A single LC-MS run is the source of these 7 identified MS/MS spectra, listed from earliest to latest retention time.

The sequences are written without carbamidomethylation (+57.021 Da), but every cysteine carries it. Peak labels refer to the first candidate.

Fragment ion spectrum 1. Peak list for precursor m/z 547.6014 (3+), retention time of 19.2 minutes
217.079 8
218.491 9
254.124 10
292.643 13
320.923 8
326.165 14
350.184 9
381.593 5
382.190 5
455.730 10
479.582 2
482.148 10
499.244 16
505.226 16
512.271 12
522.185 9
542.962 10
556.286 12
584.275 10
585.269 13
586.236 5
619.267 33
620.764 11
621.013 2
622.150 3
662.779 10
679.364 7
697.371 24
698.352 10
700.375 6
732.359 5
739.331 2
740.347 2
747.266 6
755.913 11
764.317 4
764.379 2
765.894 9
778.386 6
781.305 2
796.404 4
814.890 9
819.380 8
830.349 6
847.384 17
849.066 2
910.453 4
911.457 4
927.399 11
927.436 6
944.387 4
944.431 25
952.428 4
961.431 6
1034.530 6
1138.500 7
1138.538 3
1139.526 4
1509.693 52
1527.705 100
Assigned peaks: 505.226 (y(4)); 619.267 (y(5)); 620.764 (y(11)-NH3++); 679.364 (b(7)-H2O); 697.371 (b(7)); 732.359 (y(6)); 739.331 (b(14)-NH3++); 830.349 (y(7)-NH3); 847.384 (y(7)); 927.399 (y(8)-NH3); 944.431 (y(8)); 1509.693 (y(14)-H2O); 1527.705 (y(14))
Top candidate: IGGRPSEPDLNDNEK (90%)
Chemical formula: C67H109N21O27 | Order not shown by the fragments: G2-E7, D12-K15

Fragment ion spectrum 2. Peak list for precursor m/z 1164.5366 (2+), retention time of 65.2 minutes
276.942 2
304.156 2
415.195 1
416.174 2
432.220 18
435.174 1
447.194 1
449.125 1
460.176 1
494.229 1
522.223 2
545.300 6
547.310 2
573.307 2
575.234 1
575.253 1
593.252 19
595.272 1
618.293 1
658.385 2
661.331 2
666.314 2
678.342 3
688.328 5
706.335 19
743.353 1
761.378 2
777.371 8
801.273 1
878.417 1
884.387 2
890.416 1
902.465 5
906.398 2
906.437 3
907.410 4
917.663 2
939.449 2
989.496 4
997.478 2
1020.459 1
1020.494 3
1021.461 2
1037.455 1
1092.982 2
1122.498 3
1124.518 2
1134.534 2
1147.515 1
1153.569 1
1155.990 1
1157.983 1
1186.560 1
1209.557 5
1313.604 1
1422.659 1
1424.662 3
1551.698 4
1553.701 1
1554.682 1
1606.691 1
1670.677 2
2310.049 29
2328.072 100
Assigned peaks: 304.156 (y(2)); 415.195 (y(3)-NH3); 416.174 (internal-AENT); 432.220 (y(3)); 522.223 (b(5)); 545.300 (y(4)); 575.253 (b(6)-H2O); 593.252 (b(6)); 595.272 (y(10)-H2O++); 658.385 (y(5)); 678.342 (a(7)); 688.328 (b(7)-H2O); 706.335 (b(7)); 777.371 (b(8)); 902.465 (y(7)); 906.437 (b(9)); 939.449 (y(17)++); 989.496 (y(8)); 1020.459 (b(10)); 1422.659 (y(12)); 1551.698 (y(13)); 1670.677 (b(16)); 2328.072 (prec)
Top candidate: ATYDAAIAENTSMSDELIQER (99%)
Chemical formula: C96H154N26O39S | Order not shown by the fragments: A1-D4, T11-M13, D15-E16, E20-R21

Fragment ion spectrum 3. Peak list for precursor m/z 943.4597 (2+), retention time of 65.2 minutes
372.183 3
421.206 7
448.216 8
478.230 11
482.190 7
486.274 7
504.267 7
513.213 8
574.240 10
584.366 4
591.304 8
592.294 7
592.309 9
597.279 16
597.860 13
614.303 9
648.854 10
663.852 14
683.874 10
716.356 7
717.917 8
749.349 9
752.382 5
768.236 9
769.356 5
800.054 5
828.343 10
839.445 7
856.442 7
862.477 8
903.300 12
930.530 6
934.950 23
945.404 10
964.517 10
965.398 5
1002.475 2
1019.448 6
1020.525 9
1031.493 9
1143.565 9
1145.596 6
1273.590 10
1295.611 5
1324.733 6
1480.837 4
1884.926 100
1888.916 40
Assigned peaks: 372.183 (b(3)); 504.267 (y(4)); 591.304 (y(5)); 597.279 (b(5)-NH3); 614.303 (b(5)); 749.349 (y(12)-NH3++); 856.442 (b(7)); 934.950 (prec-NH3++); 1002.475 (b(8)-NH3); 1143.565 (y(9)); 1295.611 (b(10))
Top candidate: NEKLEELYFESLDEK (90%)
Chemical formula: C84H128N18O31 | Order not shown by the fragments: N1-K3, L4-E5, Y8-E10, L12-K15

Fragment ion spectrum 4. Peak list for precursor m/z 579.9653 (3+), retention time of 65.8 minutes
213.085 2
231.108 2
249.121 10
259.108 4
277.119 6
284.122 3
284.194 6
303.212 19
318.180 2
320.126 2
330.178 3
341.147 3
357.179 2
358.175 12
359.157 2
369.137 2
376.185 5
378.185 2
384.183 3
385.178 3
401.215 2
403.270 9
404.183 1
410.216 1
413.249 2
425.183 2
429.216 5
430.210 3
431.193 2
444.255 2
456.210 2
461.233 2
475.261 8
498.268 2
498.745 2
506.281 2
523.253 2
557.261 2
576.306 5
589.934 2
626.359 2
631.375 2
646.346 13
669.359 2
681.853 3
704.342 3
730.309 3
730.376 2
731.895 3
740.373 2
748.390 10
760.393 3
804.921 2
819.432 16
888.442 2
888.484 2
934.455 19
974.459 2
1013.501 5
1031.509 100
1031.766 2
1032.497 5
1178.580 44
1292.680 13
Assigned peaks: 213.085 (internal-PD); 249.121 (a(2)); 259.108 (b(2)-H2O); 277.119 (b(2)); 284.122 (internal-PDA); 284.194 (internal-VAL); 303.212 (y(2)); 318.180 (internal-FVA); 358.175 (b(3)-H2O); 359.157 (internal-DATA); 376.185 (b(3)); 401.215 (y(3)-NH3); 410.216 (y(8)++); 429.216 (b(4)-H2O); 431.193 (internal-FPDA); 456.210 (internal-PDATA); 475.261 (y(4)); 576.306 (y(5)); 646.346 (y(12)++); 681.853 (y(13)++); 730.376 (y(7)-H2O); 748.390 (y(7)); 804.921 (y(15)++); 819.432 (y(8)); 934.455 (y(9)); 1013.501 (y(10)-H2O); 1031.509 (y(10)); 1178.580 (y(11))
Top candidate: EFVALFPDATATGDKR (99%)
Chemical formula: C78H120N20O25 | Order not shown by the fragments: T10-A11, G13-D14, K15-R16

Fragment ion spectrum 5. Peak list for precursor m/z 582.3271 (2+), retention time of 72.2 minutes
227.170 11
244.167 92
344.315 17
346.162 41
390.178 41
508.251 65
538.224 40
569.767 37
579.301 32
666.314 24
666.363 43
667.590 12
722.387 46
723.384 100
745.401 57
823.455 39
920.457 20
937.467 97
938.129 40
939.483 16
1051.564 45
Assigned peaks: 244.167 (y(2)); 666.363 (y(6)); 723.384 (y(7)); 920.457 (y(9)-NH3); 937.467 (y(9))
Top candidate: IIDVGFGFAPK (90%)
Chemical formula: C57H86N12O14 | Order not shown by the fragments: D3-V4, F6-A9, P10-K11

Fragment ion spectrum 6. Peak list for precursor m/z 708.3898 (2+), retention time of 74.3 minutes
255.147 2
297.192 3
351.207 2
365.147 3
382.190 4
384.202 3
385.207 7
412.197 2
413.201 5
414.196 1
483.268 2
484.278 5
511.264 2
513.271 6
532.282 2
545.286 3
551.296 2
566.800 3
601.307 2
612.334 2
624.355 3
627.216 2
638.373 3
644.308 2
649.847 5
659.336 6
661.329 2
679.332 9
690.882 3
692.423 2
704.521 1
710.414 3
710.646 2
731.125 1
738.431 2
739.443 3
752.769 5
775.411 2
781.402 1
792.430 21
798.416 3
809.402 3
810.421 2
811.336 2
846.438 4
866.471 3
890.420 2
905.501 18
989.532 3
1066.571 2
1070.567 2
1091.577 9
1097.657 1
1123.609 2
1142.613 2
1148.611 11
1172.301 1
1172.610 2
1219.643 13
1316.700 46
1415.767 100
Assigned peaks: 351.207 (y(3)); 412.197 (internal-PAGW); 483.268 (a(5)); 484.278 (internal-LIEQ); 511.264 (b(5)); 624.355 (b(6)); 649.847 (y(12)-H2O++); 661.329 (y(6)-H2O); 679.332 (y(6)); 775.411 (y(7)-NH3); 792.430 (y(7)); 866.471 (b(8)); 905.501 (y(8)); 1091.577 (y(9)); 1148.611 (y(10)); 1219.643 (y(11)); 1316.700 (y(12)); 1415.767 (prec)
Top candidate: VPAGWLIEQAGFK (99%)
Chemical formula: C68H102N16O17 | Order not shown by the fragments: Q9-A10, G11-K13

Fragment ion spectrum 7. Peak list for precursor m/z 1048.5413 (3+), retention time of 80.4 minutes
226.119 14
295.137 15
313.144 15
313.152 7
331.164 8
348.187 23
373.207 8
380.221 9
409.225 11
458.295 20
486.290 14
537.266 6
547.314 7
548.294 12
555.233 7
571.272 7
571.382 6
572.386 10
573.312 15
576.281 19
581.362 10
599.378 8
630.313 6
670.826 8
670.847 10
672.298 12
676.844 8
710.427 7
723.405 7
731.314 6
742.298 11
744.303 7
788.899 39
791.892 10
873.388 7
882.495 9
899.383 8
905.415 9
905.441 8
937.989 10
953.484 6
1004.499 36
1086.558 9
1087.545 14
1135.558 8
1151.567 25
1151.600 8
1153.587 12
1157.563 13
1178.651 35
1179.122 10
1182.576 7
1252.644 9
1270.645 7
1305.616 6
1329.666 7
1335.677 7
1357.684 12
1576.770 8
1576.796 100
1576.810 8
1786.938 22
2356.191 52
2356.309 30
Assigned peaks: 226.119 (internal-PGA); 313.152 (internal-PGAS); 331.164 (y(3)-NH3); 348.187 (y(3)); 373.207 (b(4)); 458.295 (a(5)); 486.290 (b(5)); 548.294 (y(5)); 571.382 (a(6)); 576.281 (y(10)++); 581.362 (b(6)-H2O); 599.378 (b(6)); 788.899 (y(15)++); 905.441 (y(8)); 953.484 (b(9)-H2O); 1004.499 (y(9)); 1151.567 (y(10)); 1157.563 (b(11)); 1252.644 (b(12)-H2O); 1270.645 (b(12)); 1329.666 (y(25)++); 1357.684 (b(13)); 1576.796 (y(15)); 1786.938 (y(17))
Top candidate: TITGIIQDEADLSPIPGASIFVENNSISNK (90%)
Chemical formula: C137H223N35O49 | Order not shown by the fragments: T1-G4, Q7-D11, P14-I15, P16-I20, E23-N25, S26-I27, S28-K30

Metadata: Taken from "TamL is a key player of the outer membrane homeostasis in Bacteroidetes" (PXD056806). Sample organism: Flavobacterium johnsoniae. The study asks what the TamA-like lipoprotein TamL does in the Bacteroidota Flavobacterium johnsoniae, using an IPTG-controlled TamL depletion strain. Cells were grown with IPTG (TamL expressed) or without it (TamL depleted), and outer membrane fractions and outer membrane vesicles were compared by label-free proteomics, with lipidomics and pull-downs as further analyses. Recorded for this sample: medium: CYE medium. Proteins were digested with trypsin. Instrument = timsTOF Pro.